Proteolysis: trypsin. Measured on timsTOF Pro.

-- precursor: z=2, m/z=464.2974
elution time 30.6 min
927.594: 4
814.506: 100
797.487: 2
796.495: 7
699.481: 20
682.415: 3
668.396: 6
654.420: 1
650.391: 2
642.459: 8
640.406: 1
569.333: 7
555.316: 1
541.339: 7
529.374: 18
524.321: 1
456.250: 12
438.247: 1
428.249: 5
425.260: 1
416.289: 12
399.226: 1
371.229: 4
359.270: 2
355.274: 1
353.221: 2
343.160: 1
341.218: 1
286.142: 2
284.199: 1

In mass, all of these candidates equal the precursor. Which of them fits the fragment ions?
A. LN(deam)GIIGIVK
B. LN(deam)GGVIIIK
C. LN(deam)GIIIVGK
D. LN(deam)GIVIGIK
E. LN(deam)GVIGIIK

Final answer: A, LN(deam)GIIGIVK. Matching b and y ions: 10 for A, 7 for B, 7 for C, 7 for D and 6 for E.

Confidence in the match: 0.99
Matched peaks:
* 284.20 = internal GII
* 286.14 = b3
* 341.22 = internal GIIG
* 359.27 = y3
* 371.23 = a4
* 399.23 = b4
* 416.29 = y4
* 529.37 = y5
* 541.34 = a6
* 569.33 = b6
* 642.46 = y6
* 654.42 = a7
* 682.42 = b7
* 699.48 = y7
* 797.49 = y8-NH3
* 814.51 = y8
* 927.59 = precursor